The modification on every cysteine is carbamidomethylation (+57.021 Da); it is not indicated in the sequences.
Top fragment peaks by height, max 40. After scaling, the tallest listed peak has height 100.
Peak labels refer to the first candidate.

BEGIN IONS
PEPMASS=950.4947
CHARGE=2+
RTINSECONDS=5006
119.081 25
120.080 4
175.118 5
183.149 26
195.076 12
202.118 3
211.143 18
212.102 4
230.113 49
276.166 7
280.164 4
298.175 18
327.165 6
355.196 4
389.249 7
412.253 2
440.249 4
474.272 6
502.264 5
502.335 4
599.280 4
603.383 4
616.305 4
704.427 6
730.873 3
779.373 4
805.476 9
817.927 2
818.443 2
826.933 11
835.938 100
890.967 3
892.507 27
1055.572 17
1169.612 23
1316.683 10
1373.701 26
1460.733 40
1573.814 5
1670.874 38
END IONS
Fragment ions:
175.118	y1+ +R
276.166	y2+ +T
389.249	y3+ +L
502.335	y4+ +L
603.383	y5+ +T
704.427	y6+ +T
805.476	y7+ +T
892.507	y8+ +S
1055.572	y9+ +Y
1169.612	y10+ +N
1316.683	y11+ +F
1373.701	y12+ +G
1460.733	y13+ +S
730.873	y13++
1573.814	y14+ +L
1670.874	y15+ +P
835.938	y15++
230.113	b2+ +TQ
327.165	b3+ +P
440.249	b4+ +L
826.933	y15-H2O++
890.967	y16-H2O++
212.102	b2-H2O+
202.118	a2+
412.253	a4+
183.149	int(PL-CO)
211.143	int(PL)
280.164	int(PLS-H2O)
298.175	int(PLS)
355.196	int(PLSG)
502.264	int(PLSGF)
616.305	int(PLSGFN)
120.080	immonium F
Possible identities:
- TQPLSGFNYSTTTLLTR, 99%
Molecular formula: C84H134N22O28; Calculated monoisotopic mass: 1898.9738 Da; Mass error: +0.6 ppm; Bond coverage: 15 of 16; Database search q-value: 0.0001; Neutral mass: 1898.975 Da

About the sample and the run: Sample organism: Marchantia polymorpha. Conditions of this sample: run type: fraction series; material: thallus with rhizoids; pooled conditions: Tak-1, Tak-2, Mpfer-1, Mpmri-1; extract: strong cation exchange fractionation; fraction: SCX fraction 7. Protease used: trypsin. MS/MS on Q Exactive Plus, fragmentation by HCD.